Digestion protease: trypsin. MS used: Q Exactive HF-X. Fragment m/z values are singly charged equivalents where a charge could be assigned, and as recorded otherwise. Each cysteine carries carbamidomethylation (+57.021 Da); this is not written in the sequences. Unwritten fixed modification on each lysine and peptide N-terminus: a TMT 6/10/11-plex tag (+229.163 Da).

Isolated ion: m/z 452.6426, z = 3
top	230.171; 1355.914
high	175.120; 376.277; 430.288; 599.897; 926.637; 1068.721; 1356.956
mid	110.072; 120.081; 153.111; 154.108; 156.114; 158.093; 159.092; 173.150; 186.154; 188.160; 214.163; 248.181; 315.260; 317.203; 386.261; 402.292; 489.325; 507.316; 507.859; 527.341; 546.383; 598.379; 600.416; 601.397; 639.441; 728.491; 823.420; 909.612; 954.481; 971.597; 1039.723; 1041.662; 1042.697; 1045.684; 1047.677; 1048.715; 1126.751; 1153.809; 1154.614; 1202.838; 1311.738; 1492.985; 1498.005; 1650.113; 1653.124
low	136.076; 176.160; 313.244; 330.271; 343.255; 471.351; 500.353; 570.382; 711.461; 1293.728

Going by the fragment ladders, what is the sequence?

The precursor sits at m/z 452.6426 with charge 3+, so the neutral mass is 1354.906 Da.

y ladder from the C-terminus, baseline water + proton = 19.018:
y1 175.120: +156.102 = R
y(n) 926.637: +751.517 = residues left unassigned
y(n) 1039.723: +113.086 = L/I
What is left from the last y ion to MH+: 316.19 = S with the terminal +229.16

The b-ion series, read from the N-terminus, with a start of 1.007 (one proton):
b1 317.203: +316.196 = S with the terminal +229.16
b2 430.288: +113.085 = L/I
b3 527.341: +97.053 = P
b4 598.379: +71.038 = A
b5 711.461: +113.082 = L/I
b6 1068.721: +357.260 = K(+229.16)
The gap from the last b ion to the whole peptide (MH+, less water) is 269.18, which corresponds to a gap that could be L/I + R

b 1068.721 plus y 175.120 differs from the neutral mass plus two protons by 113.08 = L/I

This spectrum was matched to SLPALKIR, which has a computed mass of 1354.907 Da. Telling L from I takes more than these masses.

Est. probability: 99%
Ion assignments: y1 = 175.12; y6 = 926.64; y7 = 1039.72; b1 = 317.20; b2 = 430.29; b3 = 527.34; b4 = 598.38; b5 = 711.46; b6 = 1068.72; y1-NH3 = 158.09; y6-NH3 = 909.61; a2 = 402.29; a4 = 570.38; precursor = 1355.91; int PALK = 639.44; cleaved tag = 230.17